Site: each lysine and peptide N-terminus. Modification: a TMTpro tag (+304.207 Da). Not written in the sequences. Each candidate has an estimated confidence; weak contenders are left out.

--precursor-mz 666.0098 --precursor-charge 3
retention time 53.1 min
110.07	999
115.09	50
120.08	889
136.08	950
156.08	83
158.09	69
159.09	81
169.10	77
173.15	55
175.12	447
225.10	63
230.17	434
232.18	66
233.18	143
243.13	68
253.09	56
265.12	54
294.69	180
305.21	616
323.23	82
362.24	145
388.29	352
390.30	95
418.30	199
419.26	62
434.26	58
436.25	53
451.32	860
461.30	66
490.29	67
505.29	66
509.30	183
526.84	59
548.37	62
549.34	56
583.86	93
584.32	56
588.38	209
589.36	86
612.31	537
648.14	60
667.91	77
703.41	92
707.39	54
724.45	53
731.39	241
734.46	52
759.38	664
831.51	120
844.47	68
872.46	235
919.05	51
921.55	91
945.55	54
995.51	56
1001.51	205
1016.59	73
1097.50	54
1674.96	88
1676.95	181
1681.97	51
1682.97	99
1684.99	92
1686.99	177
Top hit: GFCFLEYEDHK (almost certain)
Mods: only the fixed ones
Chemical formula: C80[13C]14H136N16[15N]4O25S
Cleavages seen: 9 of 10
Neutral mass: 1995.008 Da
Order taken from the database: Y7-E8
Peak annotations: 110.07 imm(H) | 136.08 imm(Y) | 120.08 imm(F) | 451.32 y1 | 759.38 b4 | 305.21 whole tag | 612.31 b3 | 731.39 a4 | 872.46 b5 | 588.38 y2 | 1001.51 b6 | 509.30 b2 | 294.69 y2 2+ | 362.24 b1 | 703.41 y3 | 243.13 int. LE | 844.47 a5 | 225.10 int. DH-CO | 253.09 int. DH | 995.51 y5 | 584.32 a3

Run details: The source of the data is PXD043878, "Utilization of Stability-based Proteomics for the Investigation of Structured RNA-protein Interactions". The sample derives from Homo sapiens. Recorded for this sample: strain: LNCaP; material: nuclear lysate. The peptides come from proteins digested with trypsin. Fragmentation: HCD; instrument: Orbitrap Exploris 480.